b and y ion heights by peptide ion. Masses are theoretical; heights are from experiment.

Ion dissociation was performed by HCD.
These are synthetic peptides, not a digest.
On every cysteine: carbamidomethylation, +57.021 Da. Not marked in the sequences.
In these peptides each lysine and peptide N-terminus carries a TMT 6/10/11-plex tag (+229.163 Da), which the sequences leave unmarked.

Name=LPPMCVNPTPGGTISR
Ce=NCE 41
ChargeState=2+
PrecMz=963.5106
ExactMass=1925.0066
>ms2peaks
(175.119 100) [y1]
(262.151 9) [y2]
(343.254 100) [b1]
(375.235 6) [y3]
(440.307 9) [b2]
(476.283 4) [y4]
(533.304 9) [y5]
(590.326 5) [y6]
(668.400 9) [b4]
(687.378 61) [y7]
(788.426 10) [y8]
(792.387 9) [y15++]
(828.431 9) [b5]
(885.479 96) [y9]
(927.499 3) [b6]
(999.522 43) [y10]
(1041.542 3) [b7]
(1098.590 17) [y11]
(1258.621 22) [y12]
(1336.695 4) [b10]
(1389.661 13) [y13]
(1486.714 19) [y14]
(1583.767 35) [y15]
(1751.902 3) [b15]

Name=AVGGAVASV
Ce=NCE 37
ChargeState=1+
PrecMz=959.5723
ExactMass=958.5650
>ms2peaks
(205.118 3) [y2]
(301.207 91) [b1]
(400.276 45) [b2]
(457.297 25) [b3]
(514.319 60) [b4]
(585.356 100) [b5]
(684.424 42) [b6]
(755.461 19) [b7]
(842.493 5) [b8]

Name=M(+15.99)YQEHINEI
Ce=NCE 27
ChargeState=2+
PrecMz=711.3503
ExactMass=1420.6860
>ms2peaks
(261.145 2) [y2]
(375.187 10) [y3]
(377.206 1) [b1]
(467.718 72) [b5++]
(488.271 5) [y4]
(524.260 38) [b6++]
(540.269 1) [b2]
(581.282 53) [b7++]
(625.330 7) [y5]
(645.803 100) [b8++]
(668.328 4) [b3]
(754.373 2) [y6]
(797.370 12) [b4]
(934.429 17) [b5]
(1047.513 10) [b6]

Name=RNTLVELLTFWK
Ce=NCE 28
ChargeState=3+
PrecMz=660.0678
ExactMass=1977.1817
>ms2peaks
(281.681 3) [y2++]
(355.215 13) [y3++]
(376.276 42) [y1]
(405.739 6) [y4++]
(407.261 5) [b5++]
(462.281 2) [y5++]
(471.782 23) [b6++]
(528.324 54) [b7++]
(562.355 80) [y2]
(584.866 100) [b8++]
(635.390 83) [b9++]
(708.924 41) [b10++]
(709.423 75) [y3]
(801.964 13) [b11++]
(810.471 50) [y4]
(813.514 3) [b5]
(923.555 9) [y5]
(1036.639 3) [y6]
(1055.641 5) [b7]
(1168.725 6) [b8]

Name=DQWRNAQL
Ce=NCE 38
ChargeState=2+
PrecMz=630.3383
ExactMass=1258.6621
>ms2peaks
(132.102 8) [y1]
(260.160 10) [y2]
(331.198 3) [y3]
(345.197 100) [b1]
(408.222 45) [b4++]
(465.243 31) [b5++]
(473.256 69) [b2]
(500.762 28) [b6++]
(564.791 65) [b7++]
(601.342 12) [y5]
(659.335 44) [b3]
(787.421 15) [y6]
(815.436 5) [b4]
(915.480 66) [y7]
(1000.516 4) [b6]

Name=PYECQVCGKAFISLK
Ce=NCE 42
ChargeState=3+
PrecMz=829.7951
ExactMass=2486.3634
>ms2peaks
(376.276 100) [y1]
(489.360 32) [y2]
(490.286 30) [b2]
(576.392 68) [y3]
(619.329 47) [b3]
(632.923 4) [y7++]
(661.434 6) [y8++]
(689.476 25) [y4]
(741.449 7) [y9++]
(779.360 22) [b4]
(790.902 26) [b9++]
(826.420 18) [b10++]
(836.544 23) [y5]
(899.955 17) [b11++]
(907.418 34) [b5]
(935.028 5) [y12++]
(1000.013 6) [b13++]
(1006.487 20) [b6]
(1223.539 4) [b8]
(1481.891 5) [y9]

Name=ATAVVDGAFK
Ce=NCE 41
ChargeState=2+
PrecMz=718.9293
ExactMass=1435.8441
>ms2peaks
(301.207 66) [b1]
(376.276 64) [y1]
(402.255 54) [b2]
(473.292 100) [b3]
(523.344 32) [y2]
(572.361 86) [b4]
(594.381 5) [y3]
(651.403 90) [y4]
(671.429 25) [b5]
(766.430 38) [y5]
(786.456 58) [b6]
(843.477 23) [b7]
(865.498 33) [y6]
(914.514 21) [b8]
(964.567 12) [y7]
(1035.604 15) [y8]
(1061.583 4) [b9]
(1136.651 13) [y9]

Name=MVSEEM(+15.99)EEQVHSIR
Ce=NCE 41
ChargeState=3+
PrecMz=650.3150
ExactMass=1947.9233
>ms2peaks
(175.119 58) [y1]
(256.651 22) [y4++]
(288.203 16) [y2]
(306.185 2) [y5++]
(361.211 58) [b1]
(375.235 61) [y3]
(460.279 69) [b2]
(512.294 77) [y4]
(547.311 61) [b3]
(611.362 43) [y5]
(676.354 100) [b4]
(739.421 38) [y6]
(805.396 94) [b5]
(868.464 24) [y7]
(952.432 7) [b6]
(997.506 16) [y8]
(1081.474 5) [b7]

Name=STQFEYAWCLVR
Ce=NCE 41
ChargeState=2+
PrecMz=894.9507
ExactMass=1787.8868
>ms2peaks
(175.119 90) [y1]
(274.187 12) [y2]
(317.202 48) [b1]
(387.271 15) [y3]
(418.250 29) [b2]
(546.308 59) [b3]
(547.302 21) [y4]
(693.377 38) [b4]
(733.381 13) [y5]
(804.419 20) [y6]
(822.419 100) [b5]
(967.482 36) [y7]
(985.483 54) [b6]
(1056.520 59) [b7]
(1096.524 15) [y8]
(1242.599 6) [b8]
(1243.593 16) [y9]
(1371.651 8) [y10]
(1402.630 3) [b9]
(1472.699 10) [y11]
(1515.714 2) [b10]

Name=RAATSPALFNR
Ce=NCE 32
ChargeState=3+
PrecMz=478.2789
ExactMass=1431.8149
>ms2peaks
(175.119 36) [y1]
(193.639 9) [b1++]
(229.158 2) [b2++]
(264.676 3) [b3++]
(289.162 8) [y2]
(315.200 10) [b4++]
(358.716 23) [b5++]
(359.206 42) [y6++]
(402.722 4) [y7++]
(407.243 9) [b6++]
(436.230 36) [y3]
(442.761 64) [b7++]
(499.303 76) [b8++]
(528.346 3) [b3]
(549.314 63) [y4]
(572.837 23) [b9++]
(620.352 63) [y5]
(629.393 7) [b4]
(629.859 25) [b10++]
(716.425 15) [b5]
(717.404 100) [y6]
(804.436 24) [y7]
(884.515 27) [b7]
(905.484 8) [y8]
(976.521 6) [y9]
(997.599 14) [b8]
(1047.558 6) [y10]

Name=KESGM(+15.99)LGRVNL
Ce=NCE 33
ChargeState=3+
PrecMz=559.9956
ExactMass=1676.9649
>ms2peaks
(246.145 15) [y2]
(294.218 31) [b1++]
(358.739 100) [b2++]
(402.255 46) [b3++]
(430.766 23) [b4++]
(504.283 46) [b5++]
(558.336 38) [y5]
(560.825 46) [b6++]
(589.336 15) [b7++]
(671.420 23) [y6]
(875.477 8) [y8]
(962.509 15) [y9]

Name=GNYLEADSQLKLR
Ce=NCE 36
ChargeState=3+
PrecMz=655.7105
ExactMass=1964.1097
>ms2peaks
(175.119 25) [y1]
(401.235 8) [b2]
(487.321 100) [y6++]
(564.298 25) [b3]
(580.353 17) [y8++]
(677.382 17) [b4]
(806.425 25) [b5]
(839.464 8) [b11++]
(839.970 17) [y12++]
(896.006 17) [b12++]
(992.489 42) [b7]

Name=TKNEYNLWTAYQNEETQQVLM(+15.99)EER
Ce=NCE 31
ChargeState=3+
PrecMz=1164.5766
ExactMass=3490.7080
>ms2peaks
(175.119 17) [y1]
(304.162 16) [y2]
(433.204 16) [y3]
(580.240 17) [y4]
(604.837 56) [b6++]
(661.379 100) [b7++]
(693.324 39) [y5]
(754.419 82) [b8++]
(792.392 13) [y6]
(804.943 85) [b9++]
(840.461 97) [b10++]
(920.451 25) [y7]
(921.993 48) [b11++]
(986.022 41) [b12++]
(1043.044 37) [b13++]
(1048.509 16) [y8]
(1107.565 37) [b14++]
(1149.557 27) [y9]
(1172.087 17) [b15++]
(1208.668 15) [b6]
(1222.610 15) [b16++]
(1278.599 29) [y10]
(1286.640 17) [b17++]
(1321.752 25) [b7]
(1350.669 30) [b18++]
(1407.642 16) [y11]
(1507.831 25) [b8]
(1521.685 29) [y12]
(1649.744 15) [y13]

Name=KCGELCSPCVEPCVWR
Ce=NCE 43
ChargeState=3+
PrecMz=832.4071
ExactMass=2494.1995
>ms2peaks
(175.119 41) [y1]
(294.218 6) [b1++]
(359.179 1) [y5++]
(361.198 16) [y2]
(374.233 7) [b2++]
(402.744 11) [b3++]
(460.267 9) [y3]
(467.265 100) [b4++]
(523.807 28) [b5++]
(587.428 13) [b1]
(603.822 27) [b6++]
(620.297 6) [y4]
(647.338 24) [b7++]
(717.350 76) [y5]
(775.880 10) [b9++]
(804.480 3) [b3]
(825.414 2) [b10++]
(846.393 11) [y6]
(889.936 2) [b11++]
(933.523 15) [b4]
(945.461 9) [y7]
(1046.607 5) [b5]
(1105.492 9) [y8]
(1202.545 16) [y9]
(1206.638 2) [b6]
(1289.577 5) [y10]
(1293.670 2) [b7]
(1449.607 2) [y11]